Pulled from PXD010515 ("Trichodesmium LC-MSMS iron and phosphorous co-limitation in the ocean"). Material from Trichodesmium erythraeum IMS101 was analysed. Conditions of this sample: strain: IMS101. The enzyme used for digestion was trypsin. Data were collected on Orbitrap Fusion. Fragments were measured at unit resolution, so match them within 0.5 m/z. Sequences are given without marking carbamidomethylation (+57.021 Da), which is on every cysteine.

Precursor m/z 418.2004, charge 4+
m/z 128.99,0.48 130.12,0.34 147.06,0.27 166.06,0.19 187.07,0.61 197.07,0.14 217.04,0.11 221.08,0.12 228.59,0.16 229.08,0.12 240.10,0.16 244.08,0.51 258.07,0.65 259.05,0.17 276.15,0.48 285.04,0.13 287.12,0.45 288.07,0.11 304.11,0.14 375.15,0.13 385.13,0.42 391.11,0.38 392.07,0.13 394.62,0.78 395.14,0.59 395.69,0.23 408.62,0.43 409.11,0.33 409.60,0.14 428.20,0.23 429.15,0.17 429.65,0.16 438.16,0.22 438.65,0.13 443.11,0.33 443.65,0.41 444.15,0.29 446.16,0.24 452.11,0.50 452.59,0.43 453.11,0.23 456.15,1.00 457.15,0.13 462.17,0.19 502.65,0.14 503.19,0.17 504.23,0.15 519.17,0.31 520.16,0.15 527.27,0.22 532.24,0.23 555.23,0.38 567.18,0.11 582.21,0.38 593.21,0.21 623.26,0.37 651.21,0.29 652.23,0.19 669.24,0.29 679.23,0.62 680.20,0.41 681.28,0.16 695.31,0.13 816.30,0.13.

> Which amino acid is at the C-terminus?
Lysine (K).

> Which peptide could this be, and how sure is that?
FRPMFHSFTGADEK (high)

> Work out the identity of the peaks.
147.06: y1, 391.11: y3, 462.17: y4, 519.17: y5, 304.11: b2, 532.24: b4, 679.23: b5, 816.30: b6, 408.62: b6 2+, 452.11: b7 2+, 128.99: y1-H2O, 276.15: y2 or a2, 392.07: y3 13C

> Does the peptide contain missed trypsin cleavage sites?
None were missed.

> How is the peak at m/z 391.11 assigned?
That peak, m/z 391.11, is y3: the last 3 residues (DEK), charge 1+.

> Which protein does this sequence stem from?
Glutathione reductase (Tery_4747, Q10VM1), residues 372 to 385.